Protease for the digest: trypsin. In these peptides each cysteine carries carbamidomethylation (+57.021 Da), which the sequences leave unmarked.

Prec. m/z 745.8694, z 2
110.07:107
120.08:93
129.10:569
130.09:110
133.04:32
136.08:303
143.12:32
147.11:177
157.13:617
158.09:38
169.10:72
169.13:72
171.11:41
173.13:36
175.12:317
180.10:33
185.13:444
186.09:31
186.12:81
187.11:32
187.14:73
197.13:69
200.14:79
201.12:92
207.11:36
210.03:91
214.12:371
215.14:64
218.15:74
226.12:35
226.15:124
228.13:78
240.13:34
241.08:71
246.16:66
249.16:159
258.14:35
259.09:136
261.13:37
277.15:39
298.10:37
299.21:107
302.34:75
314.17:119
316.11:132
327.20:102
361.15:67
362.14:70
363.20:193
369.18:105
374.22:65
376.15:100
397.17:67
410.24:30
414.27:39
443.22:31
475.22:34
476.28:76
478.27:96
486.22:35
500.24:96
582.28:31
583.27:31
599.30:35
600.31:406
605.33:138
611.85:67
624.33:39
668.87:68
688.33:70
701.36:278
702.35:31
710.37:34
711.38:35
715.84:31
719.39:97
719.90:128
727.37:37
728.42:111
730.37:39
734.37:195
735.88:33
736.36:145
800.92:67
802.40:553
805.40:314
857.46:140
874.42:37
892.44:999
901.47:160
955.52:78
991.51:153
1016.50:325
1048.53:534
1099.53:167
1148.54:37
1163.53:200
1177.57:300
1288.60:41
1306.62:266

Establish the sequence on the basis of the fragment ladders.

The neutral mass of the precursor (m/z 745.8694, 2+) is 1489.724 Da.

Starting from water plus a proton (19.018), the y series reads from the C-terminus:
y1 175.12: +156.10 = R
y3 363.20: +188.08 = tentatively G + M, or S + T, order unknown
y4 476.28: +113.08 = L/I
y5 605.33: +129.05 = E
y6 734.37: +129.04 = E
y7 805.40: +71.03 = A
y8 892.44: +87.04 = S
y9 991.51: +99.07 = V
y10 1048.53: +57.02 = G
y11 1177.57: +129.04 = E
y12 1306.62: +129.05 = E
From the final y ion to the whole peptide (MH+): 184.11 = tentatively A + L/I, order unknown

b series (read from the N-terminus; start 1.007, a proton):
b2 185.13: +184.12 = tentatively A + L/I, order unknown
b3 314.17: +129.04 = E
b4 443.22: +129.05 = E
b5 500.24: +57.02 = G
b6 599.30: +99.06 = V

Reading, N- to C-terminus: [184.12]EEGVSAEEL[188.08]R (unresolved stretches are given as masses). Any L could be I.

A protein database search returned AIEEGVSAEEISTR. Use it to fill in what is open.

AI accounts for the 184.12 gap (calc. 184.121).
ST accounts for the 188.08 gap (calc. 188.080).
Its calculated mass is 1489.726 Da, and the precursor gives 1489.724.

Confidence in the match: very high
Labelled peaks: 157.13 = a(2), 158.09 = y(1)-NH3, 169.10 = VS-H2O internal, 173.13 = IS-CO internal, 175.12 = y(1), 185.13 = b(2), 187.11 = VS internal, 201.12 = IS internal, 240.13 = VSA-H2O internal, 241.08 = EE-H2O internal, 258.14 = VSA internal, 259.09 = EE internal, 298.10 = EEG-H2O internal, 314.17 = b(3), 316.11 = EEG internal, 363.20 = y(3), 443.22 = b(4), 476.28 = y(4), 500.24 = b(5), 599.30 = b(6), 605.33 = y(5), 734.37 = y(6), 805.40 = y(7), 874.42 = y(8)-H2O, 892.44 = y(8), 991.51 = y(9), 1048.53 = y(10), 1177.57 = y(11), 1288.60 = y(12)-H2O, 1306.62 = y(12)